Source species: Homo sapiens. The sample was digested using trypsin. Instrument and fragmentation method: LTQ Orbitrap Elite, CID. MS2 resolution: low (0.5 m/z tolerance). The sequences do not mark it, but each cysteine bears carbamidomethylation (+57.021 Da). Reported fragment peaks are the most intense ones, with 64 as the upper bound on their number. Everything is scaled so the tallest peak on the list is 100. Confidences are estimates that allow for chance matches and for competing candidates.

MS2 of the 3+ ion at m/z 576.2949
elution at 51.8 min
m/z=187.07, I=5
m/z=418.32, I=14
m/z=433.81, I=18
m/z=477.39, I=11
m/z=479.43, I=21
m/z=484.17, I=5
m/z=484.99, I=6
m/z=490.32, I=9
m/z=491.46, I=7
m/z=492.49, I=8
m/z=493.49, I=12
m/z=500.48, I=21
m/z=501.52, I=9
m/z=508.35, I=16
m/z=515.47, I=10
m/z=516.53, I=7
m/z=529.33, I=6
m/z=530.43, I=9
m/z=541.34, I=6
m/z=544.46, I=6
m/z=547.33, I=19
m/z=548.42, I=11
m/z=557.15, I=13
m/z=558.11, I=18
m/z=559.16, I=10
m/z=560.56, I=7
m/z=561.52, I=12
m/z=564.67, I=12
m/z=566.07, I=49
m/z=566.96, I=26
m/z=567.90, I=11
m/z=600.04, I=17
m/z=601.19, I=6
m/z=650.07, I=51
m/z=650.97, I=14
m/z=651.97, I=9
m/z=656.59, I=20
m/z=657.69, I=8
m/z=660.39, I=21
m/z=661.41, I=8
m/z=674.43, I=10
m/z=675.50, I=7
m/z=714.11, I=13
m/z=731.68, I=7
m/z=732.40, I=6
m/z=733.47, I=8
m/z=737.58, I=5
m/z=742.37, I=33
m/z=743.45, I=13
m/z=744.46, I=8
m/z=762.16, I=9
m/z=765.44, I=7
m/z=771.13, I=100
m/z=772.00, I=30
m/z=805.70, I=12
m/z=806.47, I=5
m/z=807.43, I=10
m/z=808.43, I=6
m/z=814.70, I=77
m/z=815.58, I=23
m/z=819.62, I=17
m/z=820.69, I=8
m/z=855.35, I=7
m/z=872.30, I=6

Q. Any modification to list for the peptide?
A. No reportable modification.

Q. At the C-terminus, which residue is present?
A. Lysine, written K.

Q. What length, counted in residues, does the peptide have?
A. 15 residues in total.

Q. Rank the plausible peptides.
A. VSNDLSQKLYATMEK, 99%

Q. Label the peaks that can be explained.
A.
508.35  y_4
742.37  y_6
855.35  y_7
492.49  y_8^2
600.04  y_10^2
656.59  y_11^2
714.11  y_12^2
771.13  y_13^2
814.70  y_14^2
187.07  b_2
529.33  b_5
872.30  b_8
493.49  b_9^2
490.32  y_4-H2O
566.07  b_10-H2O^2
743.45  y_6 iso1

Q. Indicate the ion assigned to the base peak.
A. The signal at m/z 771.13 corresponds to y_13^2, namely the last 13 residues (NDLSQKLYATMEK), charge 2+.

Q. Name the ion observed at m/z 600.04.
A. m/z 600.04 = y_10^2; the last 10 residues (SQKLYATMEK), charge 2+.

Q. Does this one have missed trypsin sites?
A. 1 (after K8).